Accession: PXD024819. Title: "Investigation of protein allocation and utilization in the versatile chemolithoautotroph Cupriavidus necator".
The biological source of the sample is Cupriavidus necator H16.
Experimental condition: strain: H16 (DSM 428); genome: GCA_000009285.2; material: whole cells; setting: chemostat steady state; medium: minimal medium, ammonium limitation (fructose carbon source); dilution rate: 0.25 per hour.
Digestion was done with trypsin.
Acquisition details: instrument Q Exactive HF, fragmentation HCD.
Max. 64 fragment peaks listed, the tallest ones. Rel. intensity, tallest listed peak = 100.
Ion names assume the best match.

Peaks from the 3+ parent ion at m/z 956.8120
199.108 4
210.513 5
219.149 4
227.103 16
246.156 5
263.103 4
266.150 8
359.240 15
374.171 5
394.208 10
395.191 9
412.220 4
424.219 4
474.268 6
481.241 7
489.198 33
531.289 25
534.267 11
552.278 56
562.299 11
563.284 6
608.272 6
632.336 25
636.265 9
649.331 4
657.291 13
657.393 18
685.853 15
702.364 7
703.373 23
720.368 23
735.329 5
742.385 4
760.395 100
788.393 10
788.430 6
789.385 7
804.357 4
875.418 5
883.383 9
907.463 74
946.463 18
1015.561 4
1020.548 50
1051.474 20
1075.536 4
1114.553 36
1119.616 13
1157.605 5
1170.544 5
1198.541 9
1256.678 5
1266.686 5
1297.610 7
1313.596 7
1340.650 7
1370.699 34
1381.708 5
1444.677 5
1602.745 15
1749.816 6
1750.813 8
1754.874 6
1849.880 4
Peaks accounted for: 246.156 [y2 +AR]; 359.240 [y3 +L]; 474.268 [y4 +D]; 531.289 [y5 +G]; 266.150 [y5^2]; 632.336 [y6 +T]; 703.373 [y7 +A]; 760.395 [y8 +G]; 907.463 [y9 +F]; 1020.548 [y10 +L]; 1119.616 [y11 +V]; 1266.686 [y12 +F]; 1381.708 [y13 +D]; 1754.874 [y16 +PEF]; 424.219 [b5]; 481.241 [b6 +G]; 552.278 [b7 +A]; 649.331 [b8 +P]; 720.368 [b9 +A]; 946.463 [b11 +PE]; 1114.553 [b13 +PA]; 1340.650 [b15 +PE]; 1602.745 [b17 +FD]; 1749.816 [b18 +F]; 742.385 [y8-H2O]; 534.267 [b7-H2O]; 702.364 [b9-H2O]; 199.108 [internal-PE-CO]; 227.103 [internal-PE]; 263.103 [internal-FD]; 374.171 [internal-PEF]; 394.208 [internal-PPAGA]; 395.191 [internal-PAPE]; 489.198 [internal-PEFD]; 563.284 [internal-PAPEPA]; 636.265 [internal-PEFDF]; 657.291 [internal-PAPEFD]; 1750.813 [b18 M+1]
Best hit: ASPPAGAPAPEPAPEFDFVLFGATGDLAR, probability 0.99
PTMs: none
Backbone bonds with an ion: 20 of 28
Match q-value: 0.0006
Taxon: Cupriavidus necator
Neutral mass: 2867.414 Da
Order not fixed by the main ion series: A1-A5, P10-E11, P12-A13, P14-E15, A28-R29